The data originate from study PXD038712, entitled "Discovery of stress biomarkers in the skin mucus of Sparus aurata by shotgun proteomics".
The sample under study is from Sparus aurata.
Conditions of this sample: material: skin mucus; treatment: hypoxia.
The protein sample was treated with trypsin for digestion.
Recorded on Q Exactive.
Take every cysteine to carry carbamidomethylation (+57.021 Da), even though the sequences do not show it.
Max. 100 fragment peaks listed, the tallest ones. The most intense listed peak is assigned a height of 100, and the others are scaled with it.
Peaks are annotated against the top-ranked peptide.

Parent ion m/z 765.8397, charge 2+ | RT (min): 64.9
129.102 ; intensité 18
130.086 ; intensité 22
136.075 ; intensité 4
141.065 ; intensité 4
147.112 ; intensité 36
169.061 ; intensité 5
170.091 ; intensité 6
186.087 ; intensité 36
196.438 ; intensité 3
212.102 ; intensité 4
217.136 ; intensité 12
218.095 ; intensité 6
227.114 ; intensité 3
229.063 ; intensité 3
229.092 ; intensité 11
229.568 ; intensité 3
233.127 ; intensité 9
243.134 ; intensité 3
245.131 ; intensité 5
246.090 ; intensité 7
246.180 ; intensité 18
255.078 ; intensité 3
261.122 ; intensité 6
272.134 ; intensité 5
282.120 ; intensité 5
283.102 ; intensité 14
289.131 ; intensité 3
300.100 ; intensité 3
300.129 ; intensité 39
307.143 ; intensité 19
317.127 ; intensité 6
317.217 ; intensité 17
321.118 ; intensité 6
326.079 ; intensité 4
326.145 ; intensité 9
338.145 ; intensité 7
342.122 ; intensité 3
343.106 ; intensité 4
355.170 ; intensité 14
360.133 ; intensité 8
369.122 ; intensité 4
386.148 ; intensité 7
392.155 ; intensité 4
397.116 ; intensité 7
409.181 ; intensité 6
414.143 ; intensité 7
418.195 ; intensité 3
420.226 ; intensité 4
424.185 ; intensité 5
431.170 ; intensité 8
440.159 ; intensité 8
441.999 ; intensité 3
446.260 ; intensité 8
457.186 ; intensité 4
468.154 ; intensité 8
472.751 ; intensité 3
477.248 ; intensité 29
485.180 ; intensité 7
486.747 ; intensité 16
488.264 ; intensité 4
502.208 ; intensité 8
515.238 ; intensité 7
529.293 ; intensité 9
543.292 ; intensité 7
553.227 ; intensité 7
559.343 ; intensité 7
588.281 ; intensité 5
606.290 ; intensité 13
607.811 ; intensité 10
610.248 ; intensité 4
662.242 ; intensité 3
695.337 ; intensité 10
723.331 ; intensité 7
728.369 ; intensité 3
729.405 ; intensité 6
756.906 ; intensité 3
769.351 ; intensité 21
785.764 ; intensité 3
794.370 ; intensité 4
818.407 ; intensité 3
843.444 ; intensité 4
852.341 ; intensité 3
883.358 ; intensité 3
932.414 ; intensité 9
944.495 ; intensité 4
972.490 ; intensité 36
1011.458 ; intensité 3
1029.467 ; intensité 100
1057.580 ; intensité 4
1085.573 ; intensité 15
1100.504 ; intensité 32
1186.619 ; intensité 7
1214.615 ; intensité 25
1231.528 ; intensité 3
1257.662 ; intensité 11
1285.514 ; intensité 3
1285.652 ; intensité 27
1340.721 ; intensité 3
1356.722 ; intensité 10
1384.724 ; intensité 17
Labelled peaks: y(1)-H2O (129.102) | y(1)-NH3 (130.086) | imm(Y) (136.075) | y(1) (147.112) | b(2)-NH3 (169.061) | b(2) (186.087) | internal NM-CO (218.095) | internal NN (229.092) | internal PY-CO (233.127) | internal NM (246.090) | internal PY (261.122) | a(3) (272.134) | b(3)-H2O (282.120) | b(3)-NH3 (283.102) | y(2)-H2O (289.131) | b(3) (300.129) | y(2) (307.143) | internal NMA (317.127) | internal NNM (360.133) | b(4)-NH3 (414.143) | y(3) (420.226) | internal PYY (424.185) | b(4) (431.170) | y(4) (477.248) | b(5)-NH3 (485.180) | b(5) (502.208) | y(8)++ (515.238) | internal PYYE (553.227) | y(5)-H2O (588.281) | y(5) (606.290) | internal PYYEG (610.248) | internal PYYEGL (723.331) | y(6) (769.351) | y(7) (932.414) | y(8)-H2O (1011.458) | y(8) (1029.467) | y(9) (1100.504)
Best candidate: ANNMAPYYEGLCK 0.99
PTMs: only the fixed ones
Elemental formula: C66H99N17O21S2
Residues whose order the peaks leave open: A1-N2